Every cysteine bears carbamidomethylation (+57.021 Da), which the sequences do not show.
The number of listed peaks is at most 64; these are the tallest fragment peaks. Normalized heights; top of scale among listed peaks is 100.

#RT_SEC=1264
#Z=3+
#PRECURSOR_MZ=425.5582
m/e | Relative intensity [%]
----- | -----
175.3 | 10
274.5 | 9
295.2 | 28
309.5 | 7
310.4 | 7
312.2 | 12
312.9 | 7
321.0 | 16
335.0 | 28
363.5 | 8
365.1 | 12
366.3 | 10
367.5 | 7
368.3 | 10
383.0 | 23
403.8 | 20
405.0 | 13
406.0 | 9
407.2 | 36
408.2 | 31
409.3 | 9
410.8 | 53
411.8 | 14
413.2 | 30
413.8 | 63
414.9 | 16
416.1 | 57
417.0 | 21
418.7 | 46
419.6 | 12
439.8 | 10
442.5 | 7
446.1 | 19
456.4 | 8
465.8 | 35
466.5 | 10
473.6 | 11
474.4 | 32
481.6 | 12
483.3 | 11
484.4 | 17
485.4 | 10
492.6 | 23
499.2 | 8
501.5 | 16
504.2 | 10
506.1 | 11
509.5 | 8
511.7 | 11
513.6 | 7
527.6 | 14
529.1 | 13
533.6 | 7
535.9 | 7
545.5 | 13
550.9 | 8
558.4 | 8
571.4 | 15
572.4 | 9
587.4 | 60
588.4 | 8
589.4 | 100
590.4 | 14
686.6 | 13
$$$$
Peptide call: KATATNVDEAVR
P(correct): 98%
Modifications: none
Molecular formula: C52H91N17O20
Calculated monoisotopic mass: 1273.6626 Da
Precursor mass error: -7.7 ppm
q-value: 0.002
Observed mass: 1273.653 Da
Termini: one end was not made by the enzyme
Residues the ladder does not order: K1-N6
Identified fragments:
y5: 589.4
b6: 587.4
b9++: 465.8
y4: 474.4
b10++: 501.5
y5 M+1: 590.4
b7: 686.6
y1: 175.3
y2: 274.5
b6 M+1: 588.4
b11++: 550.9

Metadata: The material is from Arabidopsis thaliana. Recorded for this sample: material: recombinant phototropin2 protein; genotype: kinase-dead Phot2 (Phot2-DN). Protease for the digest: trypsin. Precursors were fragmented using CID; instrument: LTQ Orbitrap. The fragment scans are low resolution (about ±0.5 m/z).